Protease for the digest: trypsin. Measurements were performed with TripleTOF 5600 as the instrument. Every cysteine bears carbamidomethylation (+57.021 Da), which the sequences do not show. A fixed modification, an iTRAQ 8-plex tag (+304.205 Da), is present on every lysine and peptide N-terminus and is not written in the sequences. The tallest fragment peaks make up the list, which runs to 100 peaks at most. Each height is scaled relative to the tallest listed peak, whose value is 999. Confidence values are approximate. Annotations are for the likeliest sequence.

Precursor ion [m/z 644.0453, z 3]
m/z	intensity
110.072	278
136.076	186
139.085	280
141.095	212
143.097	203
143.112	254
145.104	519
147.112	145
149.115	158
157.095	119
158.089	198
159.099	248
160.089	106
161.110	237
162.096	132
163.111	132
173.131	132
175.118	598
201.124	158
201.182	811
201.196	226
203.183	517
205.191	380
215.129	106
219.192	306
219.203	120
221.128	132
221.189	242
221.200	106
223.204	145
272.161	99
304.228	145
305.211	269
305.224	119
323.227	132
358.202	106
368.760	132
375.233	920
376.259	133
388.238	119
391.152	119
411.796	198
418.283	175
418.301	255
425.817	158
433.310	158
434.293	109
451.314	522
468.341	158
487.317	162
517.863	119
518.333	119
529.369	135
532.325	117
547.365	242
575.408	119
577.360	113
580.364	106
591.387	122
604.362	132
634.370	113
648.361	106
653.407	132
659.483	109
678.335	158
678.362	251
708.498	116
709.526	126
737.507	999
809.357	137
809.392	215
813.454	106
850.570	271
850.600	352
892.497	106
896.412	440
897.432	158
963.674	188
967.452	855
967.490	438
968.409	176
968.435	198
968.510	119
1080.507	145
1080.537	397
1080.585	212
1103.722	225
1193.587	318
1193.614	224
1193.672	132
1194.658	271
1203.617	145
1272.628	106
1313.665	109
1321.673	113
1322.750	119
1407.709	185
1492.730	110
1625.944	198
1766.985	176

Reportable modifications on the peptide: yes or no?
The answer is no.

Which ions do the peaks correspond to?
[(175.118, "y1 +R"), (375.233, "y3 +SL"), (678.335, "y6 +TSD"), (809.392, "y7 +M"), (896.412, "y8 +S"), (967.452, "y9 +A"), (1080.537, "y10 +I"), (1193.614, "y11 +L"), (737.507, "b1 +K"), (850.600, "b2 +L"), (963.674, "b3 +I"), (517.863, "b4++ +A"), (358.202, "y3-NH3"), (1103.722, "b5-H2O"), (813.454, "b10-NH3++"), (709.526, "a1"), (272.161, "internal IAS"), (305.211, "cleaved tag")]

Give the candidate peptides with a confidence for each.
KLIASMTSDSLR
Reliability: very strong

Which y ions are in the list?
y1, y3, y6, y7, y8, y9, y10 and y11.